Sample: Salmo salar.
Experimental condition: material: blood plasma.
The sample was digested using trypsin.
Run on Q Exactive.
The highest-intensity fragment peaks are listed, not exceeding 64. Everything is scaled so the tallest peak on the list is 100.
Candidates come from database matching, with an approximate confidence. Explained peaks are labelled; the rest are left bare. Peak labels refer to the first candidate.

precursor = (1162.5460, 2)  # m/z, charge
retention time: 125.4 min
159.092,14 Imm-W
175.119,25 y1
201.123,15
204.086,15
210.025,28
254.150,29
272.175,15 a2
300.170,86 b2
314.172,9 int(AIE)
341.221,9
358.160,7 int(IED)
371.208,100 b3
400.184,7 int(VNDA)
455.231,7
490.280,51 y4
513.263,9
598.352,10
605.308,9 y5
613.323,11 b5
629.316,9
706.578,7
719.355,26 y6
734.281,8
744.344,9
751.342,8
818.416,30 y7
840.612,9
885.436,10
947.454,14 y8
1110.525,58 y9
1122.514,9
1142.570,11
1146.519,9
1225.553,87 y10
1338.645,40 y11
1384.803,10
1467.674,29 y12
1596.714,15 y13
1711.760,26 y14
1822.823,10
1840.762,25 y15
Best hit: LWAIEDEEIDYEVNDALMR
Certainty: 0.99
PTMs: none
Theoretical neutral mass: 2323.0678 Da
Precursor error: +4.1 ppm
Intensity explained: 75%
Cleavages seen: 15 of 18
Protein: Multiple inositol polyphosphate phosphatase 1 (LOC106577007, A0A1S3N460)